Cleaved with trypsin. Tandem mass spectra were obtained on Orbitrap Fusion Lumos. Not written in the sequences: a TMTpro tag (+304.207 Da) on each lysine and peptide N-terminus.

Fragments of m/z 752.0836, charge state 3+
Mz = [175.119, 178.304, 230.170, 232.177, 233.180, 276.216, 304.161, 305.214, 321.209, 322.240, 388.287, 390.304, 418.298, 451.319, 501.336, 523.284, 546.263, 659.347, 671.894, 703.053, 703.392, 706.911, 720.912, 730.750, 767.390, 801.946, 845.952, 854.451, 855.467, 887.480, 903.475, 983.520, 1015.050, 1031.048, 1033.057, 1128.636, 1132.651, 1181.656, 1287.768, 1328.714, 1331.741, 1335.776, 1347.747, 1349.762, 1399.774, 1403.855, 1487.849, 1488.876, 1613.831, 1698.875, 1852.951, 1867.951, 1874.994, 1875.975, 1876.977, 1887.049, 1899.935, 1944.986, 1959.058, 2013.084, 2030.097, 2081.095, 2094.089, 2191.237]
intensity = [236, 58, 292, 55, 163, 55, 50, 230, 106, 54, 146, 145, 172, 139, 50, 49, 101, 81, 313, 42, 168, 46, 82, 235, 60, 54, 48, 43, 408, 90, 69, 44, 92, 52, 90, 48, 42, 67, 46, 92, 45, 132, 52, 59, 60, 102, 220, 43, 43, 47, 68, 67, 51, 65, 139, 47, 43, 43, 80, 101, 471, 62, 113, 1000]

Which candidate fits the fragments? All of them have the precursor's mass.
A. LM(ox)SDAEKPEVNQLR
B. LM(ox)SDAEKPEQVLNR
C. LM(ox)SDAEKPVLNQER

Which one? C, LM(ox)SDAEKPVLNQER.

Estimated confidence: 0.99
Peak assignments: 175.119 = y1; 304.161 = y2; 305.214 = intact tag; 390.304 = a1; 418.298 = b1; 501.336 = b2-CH4SO; 546.263 = y4; 659.347 = y5; 703.392 = b4-CH4SO; 730.750 = precursor-CH4SO+++; 767.390 = b4; 801.946 = y11++; 855.467 = y7; 903.475 = b6-CH4SO; 1287.768 = y8; 1335.776 = b7-CH4SO; 1399.774 = b7; 1487.849 = y10